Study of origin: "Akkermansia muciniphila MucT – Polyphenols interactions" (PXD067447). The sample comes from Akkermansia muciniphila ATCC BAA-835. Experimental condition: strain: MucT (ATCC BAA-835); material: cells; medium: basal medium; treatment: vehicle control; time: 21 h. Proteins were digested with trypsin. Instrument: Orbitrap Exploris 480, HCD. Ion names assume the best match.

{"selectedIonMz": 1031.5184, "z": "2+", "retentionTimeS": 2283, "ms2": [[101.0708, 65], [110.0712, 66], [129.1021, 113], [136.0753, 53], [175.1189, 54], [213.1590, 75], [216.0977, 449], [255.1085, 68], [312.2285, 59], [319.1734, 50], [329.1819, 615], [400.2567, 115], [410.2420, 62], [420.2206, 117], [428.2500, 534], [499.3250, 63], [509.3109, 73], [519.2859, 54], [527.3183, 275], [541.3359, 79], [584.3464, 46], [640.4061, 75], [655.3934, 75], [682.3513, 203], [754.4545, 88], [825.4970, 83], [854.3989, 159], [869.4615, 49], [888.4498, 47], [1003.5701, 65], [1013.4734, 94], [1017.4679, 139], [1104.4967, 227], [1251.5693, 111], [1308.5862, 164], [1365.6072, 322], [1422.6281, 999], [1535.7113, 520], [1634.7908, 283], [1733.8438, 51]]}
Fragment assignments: 175.1189 -> y1 +R, 319.1734 -> y3 +SG, 420.2206 -> y4 +T, 519.2859 -> y5 +V, 682.3513 -> y6 +Y, 854.3989 -> y8 +GD, 1017.4679 -> y9 +Y, 1104.4967 -> y10 +S, 1251.5693 -> y11 +F, 1308.5862 -> y12 +G, 1365.6072 -> y13 +G, 1422.6281 -> y14 +G, 1535.7113 -> y15 +L, 1634.7908 -> y16 +V, 1733.8438 -> y17 +V, 216.0977 -> b2 +SQ, 329.1819 -> b3 +L, 428.2500 -> b4 +V, 527.3183 -> b5 +V, 640.4061 -> b6 +L, 410.2420 -> b4-H2O, 509.3109 -> b5-H2O, 400.2567 -> a4, 499.3250 -> a5, 213.1590 -> int. LV, 312.2285 -> int. LVV, 101.0708 -> imm Q, 136.0753 -> imm Y
Match: SQLVVLGGGFSYGDYVTSGR, probability 0.99
Chemical formula: C92H140N24O30 | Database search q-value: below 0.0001 | Source protein: Phosphoribosylformylglycinamidine synthase (Amuc_0535, B2UP03)